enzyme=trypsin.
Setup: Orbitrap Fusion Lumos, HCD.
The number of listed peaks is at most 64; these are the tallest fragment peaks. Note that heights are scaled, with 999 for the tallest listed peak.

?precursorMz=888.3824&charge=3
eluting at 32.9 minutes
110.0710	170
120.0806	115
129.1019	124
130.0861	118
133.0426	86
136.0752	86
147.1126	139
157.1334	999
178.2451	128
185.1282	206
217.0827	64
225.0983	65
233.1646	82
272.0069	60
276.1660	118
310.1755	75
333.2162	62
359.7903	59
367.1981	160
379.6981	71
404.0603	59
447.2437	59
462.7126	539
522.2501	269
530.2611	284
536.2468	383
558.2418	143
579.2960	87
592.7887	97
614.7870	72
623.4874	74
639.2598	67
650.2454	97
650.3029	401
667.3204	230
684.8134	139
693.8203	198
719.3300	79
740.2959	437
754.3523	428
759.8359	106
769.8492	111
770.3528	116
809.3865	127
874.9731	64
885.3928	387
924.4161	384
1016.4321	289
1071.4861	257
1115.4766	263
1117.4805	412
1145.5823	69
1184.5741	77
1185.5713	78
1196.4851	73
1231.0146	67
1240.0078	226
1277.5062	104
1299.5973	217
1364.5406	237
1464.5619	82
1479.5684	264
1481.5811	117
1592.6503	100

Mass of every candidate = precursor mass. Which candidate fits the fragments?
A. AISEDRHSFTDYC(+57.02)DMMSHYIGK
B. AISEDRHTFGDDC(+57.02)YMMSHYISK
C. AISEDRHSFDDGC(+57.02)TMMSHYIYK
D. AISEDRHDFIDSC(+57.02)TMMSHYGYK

D, AISEDRHDFIDSC(+57.02)TMMSHYGYK. The number of matched b and y ions is 6 for A, 5 for B, 7 for C and 28 for D.

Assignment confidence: confident
Peak identities: {"H immonium": 110.07, "F immonium": 120.08, "y1-H2O": 129.10, "y1-NH3": 130.09, "C(cam) immonium": 133.04, "Y immonium": 136.08, "y1": 147.11, "a2": 157.13, "b2": 185.13, "internal SE": 217.08, "internal SH": 225.10, "y2": 310.18, "y3": 367.20, "b8++": 462.71, "y4": 530.26, "b9++": 536.25, "b10++": 592.79, "y10++": 639.26, "b11++": 650.30, "y5": 667.32, "b12-H2O++": 684.81, "b12++": 693.82, "y12++": 740.30, "y6": 754.35, "b7": 809.39, "y7": 885.39, "b8": 924.42, "y8": 1016.43, "b9": 1071.49, "y9": 1117.48, "b10": 1184.57, "b10 iso1": 1185.57, "y19++": 1196.49, "y20-H2O++": 1231.01, "y20++": 1240.01, "y10": 1277.51, "b11": 1299.60, "y11": 1364.54, "y12": 1479.57, "y13": 1592.65}